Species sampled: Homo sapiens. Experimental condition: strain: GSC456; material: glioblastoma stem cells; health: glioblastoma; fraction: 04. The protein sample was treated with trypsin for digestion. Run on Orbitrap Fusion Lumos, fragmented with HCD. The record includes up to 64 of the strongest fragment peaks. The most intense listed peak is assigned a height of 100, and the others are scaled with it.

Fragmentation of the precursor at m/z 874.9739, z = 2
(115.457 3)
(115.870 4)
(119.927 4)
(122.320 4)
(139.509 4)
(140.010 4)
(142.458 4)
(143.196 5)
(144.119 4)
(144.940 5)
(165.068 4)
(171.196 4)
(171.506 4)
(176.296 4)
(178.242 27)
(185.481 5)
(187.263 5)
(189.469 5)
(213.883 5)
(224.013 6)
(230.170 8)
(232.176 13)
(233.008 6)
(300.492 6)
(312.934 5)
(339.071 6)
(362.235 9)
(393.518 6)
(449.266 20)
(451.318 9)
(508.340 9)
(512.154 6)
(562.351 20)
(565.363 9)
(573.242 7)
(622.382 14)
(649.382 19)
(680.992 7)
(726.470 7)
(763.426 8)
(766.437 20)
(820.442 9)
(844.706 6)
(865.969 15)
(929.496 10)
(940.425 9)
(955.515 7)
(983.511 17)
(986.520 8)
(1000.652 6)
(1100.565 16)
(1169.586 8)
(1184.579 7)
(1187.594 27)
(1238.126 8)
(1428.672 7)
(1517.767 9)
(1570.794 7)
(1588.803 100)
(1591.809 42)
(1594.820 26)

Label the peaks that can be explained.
{"451.318": "y(1)", "508.340": "y(2)", "565.363": "y(3)", "622.382": "y(4)", "766.437": "y(6)", "929.496": "y(7)", "986.520": "y(8)", "1100.565": "y(10)", "1187.594": "y(11)", "362.235": "b(1)", "449.266": "b(2)", "562.351": "b(3)", "649.382": "b(4)", "763.426": "b(6)", "820.442": "b(7)", "983.511": "b(8)", "1184.579": "b(11)", "1169.586": "y(11)-H2O", "955.515": "a(8)", "865.969": "prec-H2O(2+)"}

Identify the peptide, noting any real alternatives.
[TMTpro]-GSISGGGYGSGGGK[TMTpro] - firm